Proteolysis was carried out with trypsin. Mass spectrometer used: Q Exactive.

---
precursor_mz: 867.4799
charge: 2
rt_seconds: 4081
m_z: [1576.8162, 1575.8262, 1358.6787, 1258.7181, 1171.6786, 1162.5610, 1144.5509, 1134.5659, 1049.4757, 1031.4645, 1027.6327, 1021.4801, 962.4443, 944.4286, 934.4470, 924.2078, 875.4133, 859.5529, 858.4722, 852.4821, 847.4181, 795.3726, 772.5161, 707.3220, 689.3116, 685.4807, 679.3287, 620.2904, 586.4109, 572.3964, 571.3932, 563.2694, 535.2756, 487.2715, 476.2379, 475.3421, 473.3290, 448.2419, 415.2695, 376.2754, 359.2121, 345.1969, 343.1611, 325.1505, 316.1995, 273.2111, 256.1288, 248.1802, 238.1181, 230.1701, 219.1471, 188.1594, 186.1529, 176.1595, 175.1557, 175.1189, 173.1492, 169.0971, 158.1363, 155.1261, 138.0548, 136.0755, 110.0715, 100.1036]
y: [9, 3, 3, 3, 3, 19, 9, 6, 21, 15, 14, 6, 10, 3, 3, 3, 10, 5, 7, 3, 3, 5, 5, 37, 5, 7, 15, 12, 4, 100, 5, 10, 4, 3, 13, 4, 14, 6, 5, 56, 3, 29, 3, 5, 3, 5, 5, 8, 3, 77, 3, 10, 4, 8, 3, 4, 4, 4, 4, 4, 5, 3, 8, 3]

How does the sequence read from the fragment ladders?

Charge 2+ and m/z 867.4799 put the neutral mass of the precursor at 1732.945 Da.

y ions: C-terminus first, starting mass water plus a proton (19.018):
y1 376.2754: +357.2576 = K(+229.16)
y2 475.3421: +99.0667 = V
y3 572.3964: +97.0543 = P
y4 685.4807: +113.0843 = L/I
y5 772.5161: +87.0354 = S
y(n) 1027.6327: +255.1166 = an unread stretch
y(n) 1171.6786: +144.0459 = a gap (could be G + S, in either order)
y(n) 1258.7181: +87.0395 = S
Last y ion to whole peptide (MH+): 475.23 = a gap (could be D + M, after taking off the terminal +229.16, in either order)

Take a proton (1.007) as the start and read the b series from the N-terminus:
b1 345.1969: +344.1896 = D with the terminal +229.16
b2 476.2379: +131.0410 = M
b3 563.2694: +87.0315 = S
b4 620.2904: +57.0210 = G
b5 707.3220: +87.0316 = S
b7 875.4133: +168.0913 = a gap (could be A + P, in either order)
b8 962.4443: +87.0310 = S
b9 1049.4757: +87.0314 = S
b10 1162.5610: +113.0853 = L/I
b12 1358.6787: +196.1177 = a gap (could be P + V, in either order)
Last b -> MH+ - H2O (whole peptide): 357.26 = K(+229.16)

Partial sequence: [+229.1629]-DMSGS<168.0913>SSLPVK[+229.1629]. L = Leu or Ile.

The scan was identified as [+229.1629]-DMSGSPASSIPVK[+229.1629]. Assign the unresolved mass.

168.0913: PA, 168.090 by calculation
Calculated mass 1732.944 Da; observed 1732.945 Da.

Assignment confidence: almost certain, 99%
Assigned peaks:
y(1): 376.2754
y(2): 475.3421
y(3): 572.3964
y(4): 685.4807
y(5): 772.5161
y(8): 1027.6327
y(10): 1171.6786
y(11): 1258.7181
b(1): 345.1969
b(2): 476.2379
b(3): 563.2694
b(4): 620.2904
b(5): 707.3220
b(7): 875.4133
b(8): 962.4443
b(9): 1049.4757
b(10): 1162.5610
b(12): 1358.6787
b(5)-H2O: 689.3116
b(8)-H2O: 944.4286
b(9)-H2O: 1031.4645
b(10)-H2O: 1144.5509
a(2): 448.2419
a(3): 535.2756
a(5): 679.3287
a(7): 847.4181
a(8): 934.4470
a(9): 1021.4801
a(10): 1134.5659
p-H2O 2+: 858.4722
internal PA: 169.0971
internal SPA-H2O: 238.1181
internal SPA: 256.1288
internal SPAS: 343.1611
intact tag: 230.1701